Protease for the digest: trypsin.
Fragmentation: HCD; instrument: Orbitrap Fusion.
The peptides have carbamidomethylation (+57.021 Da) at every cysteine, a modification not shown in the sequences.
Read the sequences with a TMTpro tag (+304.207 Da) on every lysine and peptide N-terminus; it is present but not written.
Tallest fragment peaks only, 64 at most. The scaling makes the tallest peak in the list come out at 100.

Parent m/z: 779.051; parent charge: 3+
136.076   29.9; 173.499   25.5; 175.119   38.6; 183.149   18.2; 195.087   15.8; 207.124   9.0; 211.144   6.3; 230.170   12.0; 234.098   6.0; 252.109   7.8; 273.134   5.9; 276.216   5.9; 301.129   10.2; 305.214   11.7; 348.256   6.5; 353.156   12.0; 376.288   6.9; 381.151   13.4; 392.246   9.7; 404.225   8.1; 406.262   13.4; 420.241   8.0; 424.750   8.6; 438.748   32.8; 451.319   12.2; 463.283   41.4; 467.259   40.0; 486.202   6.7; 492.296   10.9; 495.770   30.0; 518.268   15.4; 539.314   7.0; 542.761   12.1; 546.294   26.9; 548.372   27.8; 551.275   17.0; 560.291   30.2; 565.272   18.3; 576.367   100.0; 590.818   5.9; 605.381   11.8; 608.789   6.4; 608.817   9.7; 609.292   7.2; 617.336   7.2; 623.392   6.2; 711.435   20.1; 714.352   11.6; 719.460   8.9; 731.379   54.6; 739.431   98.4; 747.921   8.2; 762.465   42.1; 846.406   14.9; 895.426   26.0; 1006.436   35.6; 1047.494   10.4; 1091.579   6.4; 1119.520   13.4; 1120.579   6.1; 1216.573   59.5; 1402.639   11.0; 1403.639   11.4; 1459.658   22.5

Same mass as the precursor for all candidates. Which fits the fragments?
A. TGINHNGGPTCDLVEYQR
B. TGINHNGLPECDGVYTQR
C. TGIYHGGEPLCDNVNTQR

TGIYHGGEPLCDNVNTQR, candidate C.

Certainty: firm
Assigned peaks:
y1+: 175.119
y3+: 404.225
y4+: 518.268
y5+: 617.336
y6+: 731.379
y7+: 846.406
y8+: 1006.436
y9+: 1119.520
y10+: 1216.573
y10++: 608.789
y12+: 1402.639
y13+: 1459.658
b1+: 406.262
b2+: 463.283
b3+: 576.367
b4+: 739.431
b5++: 438.748
b6++: 467.259
b7++: 495.770
b8++: 560.291
b9++: 608.817
y6-NH3+: 714.352
a3+: 548.372
a4+: 711.435
PL-CO internal: 183.149
HG internal: 195.087
PL internal: 211.144
HGG internal: 252.109
YH-CO internal: 273.134
YH internal: 301.129
HGGE internal: 381.151
PLCD internal: 486.202
Y immonium: 136.076
tag ion: 305.214
y10++ isotope: 609.292
y12+ isotope: 1403.639